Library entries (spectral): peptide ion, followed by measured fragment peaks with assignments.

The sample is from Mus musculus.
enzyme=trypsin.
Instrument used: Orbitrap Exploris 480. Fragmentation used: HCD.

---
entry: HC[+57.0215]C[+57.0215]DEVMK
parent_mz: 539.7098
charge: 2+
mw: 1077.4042
mz: [110.0712,112.0867,129.0655,129.0904,129.1021,130.0864,133.0421,136.0759,145.0977,147.1127,155.0918,156.0757,157.1331,158.0919,159.0753,173.0923,175.1187,181.0602,183.1122,185.1289,211.1065,212.1019,217.0809,218.1493,222.6549,223.1571,226.1174,227.7848,227.8137,228.1330,239.1136,240.1340,242.1492,262.0855,273.1185,278.1541,288.1998,298.0967,304.1614,321.0669,323.6827,346.2079,360.1499,366.1346,368.1552,374.0998,388.7048,405.1043,420.2173,436.0924,439.1922,447.2511,453.2280,456.2190,475.2708,475.7366,476.2087,488.7471,491.2539,498.7394,499.2462,504.1717,506.2670,507.7617,517.2526,522.2276,523.2159,530.2672,530.7539,565.1318,573.1533,574.1717,574.2933,621.2842,628.2862,629.3220,644.3300,664.2068,674.1966,685.3193,693.3201,702.1964,703.3347,708.3239,758.3662,773.2599,781.3163,786.3654,790.3443,801.2673,813.3719,822.3641,830.4030,850.3591,888.4172,894.3966,901.4273,941.3541,965.4294,1015.4178]
intensity: [100,10,7,4,60,32,4,6,12,50,11,7,24,6,4,12,53,4,4,14,4,4,6,4,4,7,4,6,5,8,7,8,4,6,5,30,5,23,4,6,5,4,4,4,7,4,6,8,4,9,5,7,6,4,13,5,4,7,4,5,6,4,4,9,10,13,6,8,6,15,18,4,45,4,4,7,6,4,8,4,7,53,8,9,10,15,7,7,4,32,4,6,16,5,10,16,11,17,11,4]
ann: ["immonium H",null,null,null,"y1-18","y1-17","immonium C(cam)",null,null,"y1",null,null,null,null,null,null,null,null,null,null,null,null,null,null,null,null,null,null,null,null,null,null,null,null,null,"y2",null,"b2",null,null,null,null,null,null,null,null,null,"C[+57.0215]DE internal",null,"C[+57.0215]C[+57.0215]D internal",null,null,null,null,null,null,null,null,null,null,null,"C[+57.0215]DEV internal","y4",null,null,null,null,null,null,null,"b4",null,null,"y5",null,null,null,null,null,null,null,"b5",null,null,null,null,"y6",null,null,"b6",null,null,null,null,null,null,null,"y7",null,null]
Reliability: 99%